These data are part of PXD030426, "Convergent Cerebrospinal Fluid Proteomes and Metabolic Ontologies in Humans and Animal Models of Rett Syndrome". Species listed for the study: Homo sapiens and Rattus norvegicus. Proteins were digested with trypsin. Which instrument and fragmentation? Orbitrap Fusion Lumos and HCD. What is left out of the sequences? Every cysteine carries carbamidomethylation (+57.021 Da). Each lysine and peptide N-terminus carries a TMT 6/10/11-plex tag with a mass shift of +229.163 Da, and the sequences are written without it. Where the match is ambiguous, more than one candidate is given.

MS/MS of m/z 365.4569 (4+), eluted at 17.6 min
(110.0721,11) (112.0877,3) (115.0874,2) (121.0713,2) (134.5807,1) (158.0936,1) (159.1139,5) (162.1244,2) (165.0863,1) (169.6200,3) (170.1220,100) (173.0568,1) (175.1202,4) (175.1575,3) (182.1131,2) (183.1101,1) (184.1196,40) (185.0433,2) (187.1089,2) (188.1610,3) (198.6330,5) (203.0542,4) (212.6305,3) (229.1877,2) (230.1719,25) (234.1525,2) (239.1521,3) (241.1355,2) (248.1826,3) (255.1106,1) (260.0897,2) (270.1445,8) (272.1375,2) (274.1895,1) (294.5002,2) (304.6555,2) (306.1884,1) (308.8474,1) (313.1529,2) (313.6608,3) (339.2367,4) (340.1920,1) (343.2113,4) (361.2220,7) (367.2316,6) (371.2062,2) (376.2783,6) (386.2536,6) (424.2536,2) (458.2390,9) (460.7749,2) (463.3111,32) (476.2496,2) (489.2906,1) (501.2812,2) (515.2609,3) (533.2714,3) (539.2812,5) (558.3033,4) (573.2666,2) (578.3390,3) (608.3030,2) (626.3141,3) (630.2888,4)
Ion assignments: 376.2783 [y1], 463.3111 [y2], 578.3390 [y3], 460.7749 [y6^2+], 367.2316 [b1], 184.1196 [b1^2+], 424.2536 [b2], 212.6305 [b2^2+], 539.2812 [b3], 270.1445 [b3^2+], 626.3141 [b4], 313.6608 [b4^2+], 294.5002 [b6^3+], 608.3030 [b4-H2O], 304.6555 [b4-H2O^2+], 533.2714 [b8-H2O^2+], 339.2367 [a1], 260.0897 [GDS internal], 343.2113 [SVR internal], 371.2062 [VRN[Deamidated] internal], 458.2390 [DSVR internal], 110.0721 [imm(H)], 112.0877 [imm(R-NH3)], 230.1719 [whole tag]
Proposed peptide: HGDSVRN[Deamidated]SK
Confidence: confident, 99%
PTMs: deamidation on N7
Calculated mass: 1457.7992 Da
Precursor error: -0.5 ppm
Matched intensity: 48%
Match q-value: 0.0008
Residues whose order the peaks leave open: V5-R6